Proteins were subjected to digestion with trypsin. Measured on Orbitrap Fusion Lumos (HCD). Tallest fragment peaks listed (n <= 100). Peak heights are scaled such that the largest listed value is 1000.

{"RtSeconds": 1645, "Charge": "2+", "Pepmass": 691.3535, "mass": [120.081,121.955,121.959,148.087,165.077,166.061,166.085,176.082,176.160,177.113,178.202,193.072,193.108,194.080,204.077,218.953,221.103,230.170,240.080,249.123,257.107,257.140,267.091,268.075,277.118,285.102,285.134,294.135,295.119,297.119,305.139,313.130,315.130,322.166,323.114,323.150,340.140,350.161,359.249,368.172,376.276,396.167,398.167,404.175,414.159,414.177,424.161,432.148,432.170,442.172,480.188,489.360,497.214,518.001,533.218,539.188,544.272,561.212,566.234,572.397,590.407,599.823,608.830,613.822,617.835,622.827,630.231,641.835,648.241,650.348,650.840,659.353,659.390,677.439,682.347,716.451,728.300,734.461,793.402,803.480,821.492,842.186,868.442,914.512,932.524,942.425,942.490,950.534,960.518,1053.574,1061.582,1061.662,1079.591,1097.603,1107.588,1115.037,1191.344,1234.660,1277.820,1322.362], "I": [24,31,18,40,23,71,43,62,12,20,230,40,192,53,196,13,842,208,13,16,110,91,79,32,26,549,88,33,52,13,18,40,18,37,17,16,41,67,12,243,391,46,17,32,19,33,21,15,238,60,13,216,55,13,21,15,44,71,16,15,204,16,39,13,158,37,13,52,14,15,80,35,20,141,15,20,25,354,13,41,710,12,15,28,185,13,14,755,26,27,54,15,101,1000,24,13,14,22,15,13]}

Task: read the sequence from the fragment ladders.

Precursor m/z = 691.3535, charge = 2+, neutral mass = 1380.692 Da.

y series | from C-terminus | start H2O + H+ (19.018):
y1 376.276: +357.258 = K(+229.16)
y2 489.360: +113.084 = L/I
y3 590.407: +101.047 = T
y4 677.439: +87.032 = S
y5 734.461: +57.022 = G
y6 821.492: +87.031 = S
y7 950.534: +129.042 = E
y8 1097.603: +147.069 = F
y9 1234.660: +137.057 = H
From the last y ion to the intact peptide (MH+): 147.04 = M(+15.99)

In the b series, reading runs from the N-terminus and begins at a proton (1.007):
b2 285.102: +284.095 = tentatively H + M(+15.99), order unknown
b3 432.170: +147.068 = F
b4 561.212: +129.042 = E
b5 648.241: +87.029 = S

The peptide in the match is M[Oxidation]HFESGSTLK[TMT6plex], at 1380.691 Da by calculation. These steps cannot tell L from I.

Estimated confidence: 99%
Fragment ions: 1097.60 is y8 | 221.10 is b2-CH4SO | 950.53 is y7 | 821.49 is y6 | 285.10 is b2 | 376.28 is y1 | 734.46 is y5 | 368.17 is b3-CH4SO | 432.17 is b3 | 489.36 is y2 | 230.17 is tag ion | 590.41 is y3 | 932.52 is y7-H2O | 617.84 is y9^2 | 677.44 is y4 | 257.11 is a2 | 1079.59 is y8-H2O | 257.14 is int. HF-CO | 285.13 is int. HF | 267.09 is b2-H2O | 561.21 is b4 | 497.21 is b4-CH4SO | 396.17 is int. HFE-H2O | 803.48 is y6-H2O | 608.83 is y9-H2O^2 | 659.35 is precursor-CH4SO^2 | 414.18 is int. HFE | 404.18 is a3 | 277.12 is int. FE | 728.30 is b7-CH4SO | 120.08 is Imm-F | 1234.66 is y9 | 533.22 is a4 | 716.45 is y5-H2O | 414.16 is b3-H2O | 249.12 is int. FE-CO | 682.35 is precursor-H2O^2 | 572.40 is y3-H2O | 648.24 is b5 | 942.43 is b9-CH4SO | 630.23 is b5-H2O | 359.25 is y1-NH3